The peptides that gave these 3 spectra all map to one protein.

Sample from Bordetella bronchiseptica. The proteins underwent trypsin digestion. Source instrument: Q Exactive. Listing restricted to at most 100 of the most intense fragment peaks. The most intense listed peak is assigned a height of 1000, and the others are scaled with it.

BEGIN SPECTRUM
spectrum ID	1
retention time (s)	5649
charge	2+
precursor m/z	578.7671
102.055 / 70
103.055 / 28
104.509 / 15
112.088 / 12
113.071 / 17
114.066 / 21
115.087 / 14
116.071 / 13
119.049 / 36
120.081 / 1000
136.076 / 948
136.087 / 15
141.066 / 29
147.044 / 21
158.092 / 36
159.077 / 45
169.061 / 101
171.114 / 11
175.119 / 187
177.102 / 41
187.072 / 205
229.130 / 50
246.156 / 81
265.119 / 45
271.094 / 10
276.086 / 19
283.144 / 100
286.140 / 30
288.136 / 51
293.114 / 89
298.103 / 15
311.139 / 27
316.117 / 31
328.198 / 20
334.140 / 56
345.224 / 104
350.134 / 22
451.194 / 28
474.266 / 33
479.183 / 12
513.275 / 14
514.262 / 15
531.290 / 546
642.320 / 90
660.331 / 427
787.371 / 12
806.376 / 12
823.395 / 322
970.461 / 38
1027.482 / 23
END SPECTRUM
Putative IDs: {"EGFYEGEVAR": "99%"}
Assignments:
y1	175.119
y2	246.156
y3	345.224
y4	474.266
y5	531.290
y6	660.331
y7	823.395
y8	970.461
y9	1027.482
b2	187.072
b3	334.140
y1-NH3	158.092
y2-NH3	229.130
y3-NH3	328.198
y5-H2O	513.275
y5-NH3	514.262
y6-H2O	642.320
y7-NH3	806.376
b2-H2O	169.061
a1	102.055
a2	159.077
internal VA	171.114
internal YE-CO	265.119
internal FY-CO	283.144
internal GEV	286.140
internal YE	293.114
internal EGE-H2O	298.103
internal FY	311.139
internal EGE	316.117
internal YEG	350.134
Imm-R-NH3	112.088
Imm-F	120.081
Imm-Y	136.076

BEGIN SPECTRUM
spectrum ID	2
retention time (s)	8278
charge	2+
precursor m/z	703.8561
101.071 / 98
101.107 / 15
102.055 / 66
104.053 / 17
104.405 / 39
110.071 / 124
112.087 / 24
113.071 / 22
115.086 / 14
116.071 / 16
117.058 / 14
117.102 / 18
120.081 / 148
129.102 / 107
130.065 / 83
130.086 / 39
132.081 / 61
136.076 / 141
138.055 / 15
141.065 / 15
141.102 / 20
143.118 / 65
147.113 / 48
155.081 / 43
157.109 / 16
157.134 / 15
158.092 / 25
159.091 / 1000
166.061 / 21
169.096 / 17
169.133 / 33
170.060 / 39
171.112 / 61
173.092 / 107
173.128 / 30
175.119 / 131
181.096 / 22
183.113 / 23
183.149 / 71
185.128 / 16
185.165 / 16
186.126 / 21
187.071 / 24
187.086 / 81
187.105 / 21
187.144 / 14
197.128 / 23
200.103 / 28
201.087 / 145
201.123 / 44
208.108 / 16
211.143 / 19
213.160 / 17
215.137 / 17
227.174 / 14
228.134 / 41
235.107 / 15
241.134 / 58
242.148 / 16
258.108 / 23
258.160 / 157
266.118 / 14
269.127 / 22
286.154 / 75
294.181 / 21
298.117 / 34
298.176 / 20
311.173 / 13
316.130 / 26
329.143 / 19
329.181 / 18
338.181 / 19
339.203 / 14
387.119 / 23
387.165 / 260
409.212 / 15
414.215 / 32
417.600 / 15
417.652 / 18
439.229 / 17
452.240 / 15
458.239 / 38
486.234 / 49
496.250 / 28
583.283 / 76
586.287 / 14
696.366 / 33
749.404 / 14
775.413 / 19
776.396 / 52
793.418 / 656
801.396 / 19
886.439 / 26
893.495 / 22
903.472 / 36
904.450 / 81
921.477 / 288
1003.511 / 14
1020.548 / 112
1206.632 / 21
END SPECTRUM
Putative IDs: {"AEWVQPISGTYR": "99%"}
Assignments:
y1	175.119
y2	338.181
y3	439.229
y4	496.250
y5	583.283
y6	696.366
y7	793.418
y8	921.477
y9	1020.548
y10	1206.632
b2	201.087
b3	387.165
b4	486.234
y1-H2O	157.109
y1-NH3	158.092
y7-H2O	775.413
y7-NH3	776.396
y8-H2O	903.472
y8-NH3	904.450
y8-H2O 2+	452.240
y9-NH3	1003.511
a2	173.092
a4	458.239
internal IS-CO	173.128
internal IS-H2O	183.113
internal PI-CO	183.149
internal IS	201.123
internal PI	211.143
internal VQ	228.134
internal WV-CO	258.160
internal WV	286.154
internal EW-H2O	298.117
internal PIS	298.176
internal EW	316.130
internal QPI	339.203
internal WVQ	414.215
Imm-Q	101.071
Imm-E	102.055
Imm-R-NH3	112.087
Imm-Y	136.076
Imm-W	159.091

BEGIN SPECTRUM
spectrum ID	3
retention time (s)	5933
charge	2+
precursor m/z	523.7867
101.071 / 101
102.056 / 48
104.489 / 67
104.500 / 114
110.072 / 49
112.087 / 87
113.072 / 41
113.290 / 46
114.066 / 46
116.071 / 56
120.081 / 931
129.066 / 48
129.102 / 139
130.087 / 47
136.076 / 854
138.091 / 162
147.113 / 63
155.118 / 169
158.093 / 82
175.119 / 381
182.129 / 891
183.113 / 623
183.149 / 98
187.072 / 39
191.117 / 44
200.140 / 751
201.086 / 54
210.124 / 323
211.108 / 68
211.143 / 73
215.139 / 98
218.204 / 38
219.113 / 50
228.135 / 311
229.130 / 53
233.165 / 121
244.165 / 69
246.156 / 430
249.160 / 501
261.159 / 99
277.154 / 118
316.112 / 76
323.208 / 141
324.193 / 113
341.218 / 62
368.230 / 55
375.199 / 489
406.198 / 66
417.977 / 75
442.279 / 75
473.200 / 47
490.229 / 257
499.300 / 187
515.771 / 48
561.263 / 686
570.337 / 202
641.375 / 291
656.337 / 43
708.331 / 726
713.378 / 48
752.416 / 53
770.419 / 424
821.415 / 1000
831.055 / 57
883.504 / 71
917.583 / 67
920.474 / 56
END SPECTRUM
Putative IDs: {"YLEAAGGPLR": "99%"}
Assignments:
y1	175.119
y4	442.279
y5	499.300
y6	570.337
y7	641.375
y8	770.419
y9	883.504
b2	277.154
b3	406.198
y1-NH3	158.093
y3-NH3	368.230
a2	249.160
Imm-E	102.056
Imm-R-NH3	112.087
Imm-Y	136.076
Probably mixed in: QVLFADEAR [z=2] - b2 228.135, y2 246.156, b3 341.218, y3 375.199, y4 490.229, y5 561.263, y6 708.331, y7 821.415

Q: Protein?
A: Glutathione hydrolase proenzyme (ggt_1, A0ABR4RG73).

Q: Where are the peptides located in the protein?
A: EGFYEGEVAR (210-219), YLEAAGGPLR (224-233), AEWVQPISGTYR (242-253).

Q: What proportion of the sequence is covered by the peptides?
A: 6% of the sequence (32 out of 553 residues).